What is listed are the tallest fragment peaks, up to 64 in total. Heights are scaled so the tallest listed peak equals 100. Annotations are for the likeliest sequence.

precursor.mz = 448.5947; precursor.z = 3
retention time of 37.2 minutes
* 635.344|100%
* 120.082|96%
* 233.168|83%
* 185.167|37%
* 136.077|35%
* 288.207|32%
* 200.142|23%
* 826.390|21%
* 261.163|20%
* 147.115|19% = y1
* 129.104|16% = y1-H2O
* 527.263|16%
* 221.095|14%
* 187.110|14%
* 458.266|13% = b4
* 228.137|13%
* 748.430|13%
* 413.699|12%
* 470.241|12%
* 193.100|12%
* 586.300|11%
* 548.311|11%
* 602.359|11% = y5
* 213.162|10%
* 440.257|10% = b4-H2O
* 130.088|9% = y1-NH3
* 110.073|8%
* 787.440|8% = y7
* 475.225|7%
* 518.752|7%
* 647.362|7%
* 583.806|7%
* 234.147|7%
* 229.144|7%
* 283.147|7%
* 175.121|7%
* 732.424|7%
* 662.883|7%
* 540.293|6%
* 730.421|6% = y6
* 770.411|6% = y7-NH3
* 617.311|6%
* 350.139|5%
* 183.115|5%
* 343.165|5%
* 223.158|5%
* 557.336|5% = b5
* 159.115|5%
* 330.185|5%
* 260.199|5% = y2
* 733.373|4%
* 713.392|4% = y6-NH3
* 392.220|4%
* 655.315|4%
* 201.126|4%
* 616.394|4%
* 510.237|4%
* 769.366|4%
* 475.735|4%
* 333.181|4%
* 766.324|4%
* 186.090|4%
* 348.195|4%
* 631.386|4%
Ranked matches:
- KLESVGQNDLIK [0.90]
Mods: none
Chemical formula: C58H102N16O20
Mass error: +12.4 ppm
Residues the ladder does not order: K1-S4, N8-L10
Probably co-isolated: FLSVGGTSK/2 at m/z 448.25, with 234.147 y2, 261.163 b2, 348.195 b3, 392.220 y4, 548.311 y6, 635.344 y7, 748.430 y8

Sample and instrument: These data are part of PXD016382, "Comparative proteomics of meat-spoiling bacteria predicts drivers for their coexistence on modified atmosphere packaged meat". Conditions of this sample: material: bacterial cells; medium: meat simulation medium; time: exponential growth phase. The enzyme used for digestion was trypsin. Acquisition: HCD on Q Exactive HF-X.